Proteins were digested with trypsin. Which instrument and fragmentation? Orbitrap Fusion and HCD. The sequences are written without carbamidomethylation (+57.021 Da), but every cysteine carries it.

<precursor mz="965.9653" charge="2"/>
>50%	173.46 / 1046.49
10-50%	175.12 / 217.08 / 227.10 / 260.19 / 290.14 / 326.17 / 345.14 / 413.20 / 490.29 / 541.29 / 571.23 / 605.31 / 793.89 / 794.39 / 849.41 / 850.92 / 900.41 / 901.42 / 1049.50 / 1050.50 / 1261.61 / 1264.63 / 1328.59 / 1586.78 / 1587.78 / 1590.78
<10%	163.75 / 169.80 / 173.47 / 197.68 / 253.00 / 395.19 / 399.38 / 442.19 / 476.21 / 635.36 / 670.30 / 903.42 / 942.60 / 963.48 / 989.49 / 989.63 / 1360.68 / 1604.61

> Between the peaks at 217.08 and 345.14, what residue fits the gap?
Gap 128.06: glutamine (Q), residue mass 128.06.

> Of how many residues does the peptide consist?
A total of 18 residues.

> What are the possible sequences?
SEQPEVSKPASADDTEIK
Certainty: firm, 99%

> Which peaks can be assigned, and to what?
[(1046.49, "y10"), (326.17, "PEV internal"), (794.39, "y15++ 13C"), (345.14, "b3"), (541.29, "PEVSK internal"), (793.89, "y15++"), (217.08, "b2"), (260.19, "y2"), (1261.61, "y12"), (849.41, "y16-NH3++"), (413.20, "PEVS internal"), (490.29, "y4"), (605.31, "y5"), (571.23, "b5"), (1586.78, "y15"), (442.19, "b4"), (670.30, "b6"), (1360.68, "y13")]

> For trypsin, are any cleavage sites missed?
The peptide contains none.

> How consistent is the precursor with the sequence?
Calculation gives m/z 965.9656, hence an error of -0.4 ppm.

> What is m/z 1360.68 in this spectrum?
m/z 1360.68 corresponds to y13, i.e. the last 13 residues (VSKPASADDTEIK), charge 1+.